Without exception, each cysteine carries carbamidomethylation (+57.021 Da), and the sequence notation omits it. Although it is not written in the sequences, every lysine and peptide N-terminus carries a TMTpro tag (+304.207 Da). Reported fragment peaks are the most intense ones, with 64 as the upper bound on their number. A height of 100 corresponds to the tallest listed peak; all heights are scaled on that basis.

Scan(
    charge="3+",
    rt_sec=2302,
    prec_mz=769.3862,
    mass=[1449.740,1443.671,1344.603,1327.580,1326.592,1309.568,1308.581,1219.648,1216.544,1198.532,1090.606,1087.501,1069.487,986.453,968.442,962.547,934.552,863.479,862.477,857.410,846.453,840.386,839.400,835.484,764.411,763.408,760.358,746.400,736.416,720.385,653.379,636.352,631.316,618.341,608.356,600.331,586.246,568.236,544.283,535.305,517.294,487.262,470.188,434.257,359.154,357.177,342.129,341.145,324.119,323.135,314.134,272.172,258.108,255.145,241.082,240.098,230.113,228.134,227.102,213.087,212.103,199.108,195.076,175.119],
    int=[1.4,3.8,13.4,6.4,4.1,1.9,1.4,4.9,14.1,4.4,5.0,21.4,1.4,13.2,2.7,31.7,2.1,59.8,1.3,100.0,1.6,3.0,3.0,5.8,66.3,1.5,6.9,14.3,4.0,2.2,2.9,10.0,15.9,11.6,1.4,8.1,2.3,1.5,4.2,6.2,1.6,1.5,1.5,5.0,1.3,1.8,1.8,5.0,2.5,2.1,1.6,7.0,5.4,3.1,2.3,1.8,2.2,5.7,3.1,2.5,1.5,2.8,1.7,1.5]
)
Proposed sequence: ETTQVVQETEPESGSQPR
Match probability: 0.99
Modifications: only the fixed ones
Monoisotopic mass: 2305.1358 Da
Mass error: +0.4 ppm
Bonds covered: 16 of 17
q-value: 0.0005
Fragment ions: {"y1": 175.119, "int EP-CO": 199.108, "int TQ-H2O": 212.103, "int EP": 227.102, "int QV": 228.134, "int TQ": 230.113, "int QE-H2O": 240.098, "y2-NH3": 255.145, "int QE": 258.108, "y2": 272.172, "int PES": 314.134, "int QET-H2O": 341.145, "int VQE": 357.177, "int QET": 359.154, "b1": 434.257, "y4": 487.262, "b2-H2O": 517.294, "b2": 535.305, "y5": 544.283, "int PESGSQ": 586.246, "a3": 608.356, "b3-H2O": 618.341, "y6": 631.316, "b3": 636.352, "a4": 736.416, "b4-H2O": 746.400, "y7": 760.358, "b4": 764.411, "a5": 835.484, "y8-H2O": 839.400, "y8-NH3": 840.386, "b5-NH3": 846.453, "y8": 857.410, "b5": 863.479, "a6": 934.552, "b6": 962.547, "y9-H2O": 968.442, "y9": 986.453, "y10-H2O": 1069.487, "y10": 1087.501, "b7": 1090.606, "y11-H2O": 1198.532, "y11": 1216.544, "b8": 1219.648, "y12-H2O": 1326.592, "y12-NH3": 1327.580, "y12": 1344.603, "y13": 1443.671, "b10": 1449.740}

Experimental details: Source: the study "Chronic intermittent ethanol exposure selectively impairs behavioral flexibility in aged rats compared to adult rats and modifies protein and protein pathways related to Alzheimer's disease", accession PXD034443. The specimen is from Rattus norvegicus. The sample: material: hippocampus; time: aged (70 weeks old at start); tmt mix: ethanol gavage and water gavage rats; fraction: 1. Protease for the digest: trypsin. Run on Q Exactive HF.